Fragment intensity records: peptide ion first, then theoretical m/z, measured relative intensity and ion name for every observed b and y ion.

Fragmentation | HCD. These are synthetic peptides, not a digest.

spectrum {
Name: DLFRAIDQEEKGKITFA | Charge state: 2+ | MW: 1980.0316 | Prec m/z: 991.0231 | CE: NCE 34
MZ | relative abundance | label
229.118 | 8.0 | b2
237.123 | 9.0 | y2
338.171 | 3.0 | y3
376.187 | 3.0 | b3
532.288 | 14.0 | b4
544.772 | 3.0 | b9 2+
579.350 | 6.0 | y5
603.325 | 8.0 | b5
636.372 | 10.0 | y6
701.852 | 22.0 | b12 2+
716.409 | 27.0 | b6
764.466 | 7.0 | y7
765.899 | 68.0 | b13 2+
822.441 | 49.0 | b14 2+
831.436 | 100.0 | b7
872.965 | 30.0 | b15 2+
933.510 | 7.0 | y16 2+
946.499 | 29.0 | b16 2+
959.495 | 19.0 | b8
1088.537 | 24.0 | b9
1217.580 | 43.0 | b10
1345.675 | 17.0 | b11
1402.696 | 6.0 | b12
}

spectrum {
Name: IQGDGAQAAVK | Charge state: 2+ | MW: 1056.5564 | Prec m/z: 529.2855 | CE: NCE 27
MZ | relative abundance | label
147.113 | 4.0 | y1
242.150 | 35.0 | b2
246.181 | 3.0 | y2
299.171 | 3.0 | b3
317.218 | 2.0 | y3
388.255 | 3.0 | y4
414.198 | 2.0 | b4
472.743 | 16.0 | y10 2+
516.314 | 4.0 | y5
587.351 | 2.0 | y6
644.373 | 9.0 | y7
670.315 | 3.0 | b7
759.400 | 5.0 | y8
816.421 | 100.0 | y9
944.480 | 7.0 | y10
}

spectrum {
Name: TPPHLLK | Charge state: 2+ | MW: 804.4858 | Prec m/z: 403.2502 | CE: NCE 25
MZ | relative abundance | label
147.113 | 8.0 | y1
199.108 | 21.0 | b2
260.197 | 3.0 | y2
304.200 | 12.0 | y5 2+
352.726 | 64.0 | y6 2+
373.281 | 6.0 | y3
510.340 | 6.0 | y4
546.303 | 3.0 | b5
607.393 | 100.0 | y5
659.388 | 3.0 | b6
704.445 | 10.0 | y6
}

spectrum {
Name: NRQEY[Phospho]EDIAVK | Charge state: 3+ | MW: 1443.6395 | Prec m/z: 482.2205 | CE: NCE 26
MZ | relative abundance | label
147.113 | 74.0 | y1
246.181 | 34.0 | y2
264.630 | 6.0 | b4 2+
271.151 | 34.0 | b2
317.218 | 68.0 | y3
386.145 | 28.0 | b5 2+
399.210 | 42.0 | b3
430.302 | 42.0 | y4
508.179 | 11.0 | b7 2+
523.726 | 4.0 | y8 2+
528.253 | 100.0 | b4
545.329 | 65.0 | y5
665.806 | 33.0 | y10 2+
674.372 | 76.0 | y6
771.282 | 34.0 | b5
917.402 | 36.0 | y7
1015.352 | 31.0 | b7
}

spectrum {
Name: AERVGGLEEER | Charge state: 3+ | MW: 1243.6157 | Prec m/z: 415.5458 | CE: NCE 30
MZ | relative abundance | label
175.119 | 29.0 | y1
201.087 | 3.0 | b2
304.162 | 42.0 | y2
342.195 | 2.0 | b7 2+
357.188 | 10.0 | b3
433.204 | 61.0 | y3
456.257 | 3.0 | b4
471.238 | 4.0 | b9 2+
513.278 | 5.0 | b5
522.775 | 26.0 | y9 2+
562.247 | 90.0 | y4
570.299 | 100.0 | b6
587.297 | 31.0 | y10 2+
675.331 | 5.0 | y5
683.383 | 38.0 | b7
732.352 | 5.0 | y6
789.374 | 5.0 | y7
812.426 | 4.0 | b8
}

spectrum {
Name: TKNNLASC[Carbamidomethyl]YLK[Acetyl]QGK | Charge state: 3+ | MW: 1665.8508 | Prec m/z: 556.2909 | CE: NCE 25
MZ | relative abundance | label
147.113 | 6.0 | y1
204.134 | 19.0 | y2
230.150 | 8.0 | b2
251.653 | 4.0 | y4 2+
286.164 | 14.0 | b5 2+
308.195 | 18.0 | y5 2+
321.682 | 13.0 | b6 2+
332.193 | 27.0 | y3
365.198 | 9.0 | b7 2+
389.727 | 22.0 | y6 2+
445.213 | 10.0 | b8 2+
458.236 | 12.0 | b4
469.742 | 34.0 | y7 2+
502.298 | 100.0 | y4
513.258 | 43.0 | y8 2+
526.745 | 9.0 | b9 2+
548.776 | 11.0 | y9 2+
571.320 | 25.0 | b5
583.287 | 5.0 | b10 2+
605.318 | 2.0 | y10 2+
615.382 | 99.0 | y5
642.357 | 37.0 | b6
668.340 | 6.0 | b11 2+
719.361 | 3.0 | y12 2+
729.389 | 17.0 | b7
732.369 | 4.0 | b12 2+
760.880 | 3.0 | b13 2+
778.446 | 97.0 | y6
783.409 | 4.0 | y13 2+
889.420 | 21.0 | b8
938.476 | 32.0 | y7
1025.508 | 60.0 | y8
1052.483 | 18.0 | b9
1096.546 | 9.0 | y9
1165.567 | 4.0 | b10
}